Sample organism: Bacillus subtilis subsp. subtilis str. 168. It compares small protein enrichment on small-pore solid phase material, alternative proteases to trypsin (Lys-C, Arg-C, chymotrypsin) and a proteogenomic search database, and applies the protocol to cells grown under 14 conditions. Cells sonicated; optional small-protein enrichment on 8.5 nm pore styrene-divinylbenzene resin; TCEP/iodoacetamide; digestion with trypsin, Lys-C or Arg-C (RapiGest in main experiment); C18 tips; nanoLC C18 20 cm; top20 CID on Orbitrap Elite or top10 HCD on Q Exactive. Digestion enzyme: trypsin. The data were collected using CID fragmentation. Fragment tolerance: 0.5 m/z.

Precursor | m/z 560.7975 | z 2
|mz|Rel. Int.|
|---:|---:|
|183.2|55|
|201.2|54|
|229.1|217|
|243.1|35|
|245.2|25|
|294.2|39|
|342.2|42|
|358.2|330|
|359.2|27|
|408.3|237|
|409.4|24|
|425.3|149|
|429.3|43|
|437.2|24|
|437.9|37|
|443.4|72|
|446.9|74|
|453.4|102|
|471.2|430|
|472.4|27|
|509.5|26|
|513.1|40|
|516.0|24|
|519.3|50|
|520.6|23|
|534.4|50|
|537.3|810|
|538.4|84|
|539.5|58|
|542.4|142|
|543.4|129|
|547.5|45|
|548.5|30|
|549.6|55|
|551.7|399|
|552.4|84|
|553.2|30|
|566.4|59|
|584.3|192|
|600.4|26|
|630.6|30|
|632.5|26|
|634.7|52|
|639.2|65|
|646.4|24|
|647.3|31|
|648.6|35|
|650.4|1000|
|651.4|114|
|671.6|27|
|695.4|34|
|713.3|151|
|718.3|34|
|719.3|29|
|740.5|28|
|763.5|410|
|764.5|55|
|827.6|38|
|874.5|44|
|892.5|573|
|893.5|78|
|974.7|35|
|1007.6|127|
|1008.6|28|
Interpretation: LDELLENFK - 99%
Monoisotopic mass: 1119.5812 Da
Bond coverage: 8 of 8
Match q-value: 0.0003
Protein match: Acireductone dioxygenase (mtnD, O31669)
Protein positions: 89-97
Species: Bacillus subtilis
Residues the ladder does not order: none
Explained peaks: 294.2 [y2] | 408.3 [y3] | 537.3 [y4] | 650.4 [y5] | 763.5 [y6] | 892.5 [y7] | 446.9 [y7^2] | 1007.6 [y8] | 229.1 [b2] | 358.2 [b3] | 471.2 [b4] | 584.3 [b5] | 713.3 [b6] | 827.6 [b7] | 974.7 [b8] | 519.3 [y4-18] | 874.5 [y7-18] | 453.4 [b4-18] | 566.4 [b5-18] | 695.4 [b6-18] | 201.2 [a2] | 551.7 [parent-18^2] | 359.2 [b3 iso1] | 409.4 [y3 iso1] | 472.4 [b4 iso1] | 538.4 [y4 iso1] | 651.4 [y5 iso1] | 764.5 [y6 iso1] | 893.5 [y7 iso1] | 1008.6 [y8 iso1]